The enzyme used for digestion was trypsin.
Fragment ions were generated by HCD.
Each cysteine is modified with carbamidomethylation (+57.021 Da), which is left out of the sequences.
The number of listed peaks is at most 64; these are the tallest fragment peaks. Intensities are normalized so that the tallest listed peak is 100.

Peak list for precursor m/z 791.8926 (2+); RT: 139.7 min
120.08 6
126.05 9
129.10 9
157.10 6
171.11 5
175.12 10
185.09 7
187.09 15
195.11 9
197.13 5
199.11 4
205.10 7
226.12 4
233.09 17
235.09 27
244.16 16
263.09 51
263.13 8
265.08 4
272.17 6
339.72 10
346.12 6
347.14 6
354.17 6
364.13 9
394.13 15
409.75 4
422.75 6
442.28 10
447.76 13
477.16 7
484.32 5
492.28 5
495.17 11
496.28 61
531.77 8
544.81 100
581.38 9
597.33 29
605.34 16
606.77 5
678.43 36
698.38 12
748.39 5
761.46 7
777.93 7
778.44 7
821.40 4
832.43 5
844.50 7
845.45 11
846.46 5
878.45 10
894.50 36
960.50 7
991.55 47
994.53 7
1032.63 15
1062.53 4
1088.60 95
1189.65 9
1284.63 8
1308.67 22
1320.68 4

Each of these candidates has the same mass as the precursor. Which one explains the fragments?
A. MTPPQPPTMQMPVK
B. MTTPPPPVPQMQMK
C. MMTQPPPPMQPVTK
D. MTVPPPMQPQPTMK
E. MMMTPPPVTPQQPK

Best fit: E

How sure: near certain
Peak identities: y1-H2O = 129.10; int(TP-CO) = 171.11; int(PP) = 195.11; int(PV) = 197.13; int(TP) = 199.11; int(MT-CO) = 205.10; int(PQ) = 226.12; int(MT) = 233.09; a2 = 235.09; y2 = 244.16; b2 = 263.09; int(MMT-H2O) = 346.12; int(PQQ) = 354.17; int(MMT) = 364.13; b3 = 394.13; y8++ = 447.76; b4-H2O = 477.16; int(PPPVT) = 492.28; b4 = 495.17; y9++ = 496.28; y10++ = 544.81; y5 = 597.33; y6 = 698.38; y8 = 894.50; y9 = 991.55; y10 = 1088.60; y11 = 1189.65; y12 = 1320.68